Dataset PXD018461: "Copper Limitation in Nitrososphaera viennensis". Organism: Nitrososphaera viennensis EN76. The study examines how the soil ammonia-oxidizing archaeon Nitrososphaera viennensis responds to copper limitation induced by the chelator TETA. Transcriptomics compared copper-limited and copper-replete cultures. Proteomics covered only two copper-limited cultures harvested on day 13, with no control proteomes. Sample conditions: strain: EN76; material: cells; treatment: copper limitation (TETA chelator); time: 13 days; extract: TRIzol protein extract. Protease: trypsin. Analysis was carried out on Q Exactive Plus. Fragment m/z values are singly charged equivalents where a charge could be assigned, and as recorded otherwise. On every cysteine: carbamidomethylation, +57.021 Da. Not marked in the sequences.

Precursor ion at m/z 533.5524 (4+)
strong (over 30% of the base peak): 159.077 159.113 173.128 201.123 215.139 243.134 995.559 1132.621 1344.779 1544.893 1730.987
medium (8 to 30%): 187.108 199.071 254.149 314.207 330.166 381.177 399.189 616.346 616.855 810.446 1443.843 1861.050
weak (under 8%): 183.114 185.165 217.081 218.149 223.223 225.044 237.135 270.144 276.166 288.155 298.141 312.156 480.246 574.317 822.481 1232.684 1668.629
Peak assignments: y14+ at 1544.89, y10+ at 1132.62, y12+ at 1344.78, int(SV-CO) at 159.11, y2-NH3+ at 201.12, y9+ at 995.56, int(LE-CO) at 215.14, b2+ at 159.08, y16+ at 1730.99, int(LE) at 243.13, y11++ at 616.35, b3-H2O+ at 254.15, y13+ at 1443.84, int(ES-H2O) at 199.07, y7+ at 810.45, int(SV) at 187.11, y3-NH3+ at 314.21, int(SLE) at 330.17, y2+ at 218.15, int(ES) at 217.08, int(SVT-H2O) at 270.14, int(SVT) at 288.16, int(VH) at 237.14, int(SLE-H2O) at 312.16, y15++ at 822.48, y5+ at 574.32
Ranking:
1. ASLESVTVIVHGKVHENLAK (prob. 99%)
Mods: none | Formula: C94H159N27O29 | Calculated mass: 2130.1797 Da | Mass error: +0.4 ppm | Intensity explained: 78% | Backbone bonds with an ion: 12 of 19 | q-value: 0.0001 | Precursor neutral mass: 2130.180 Da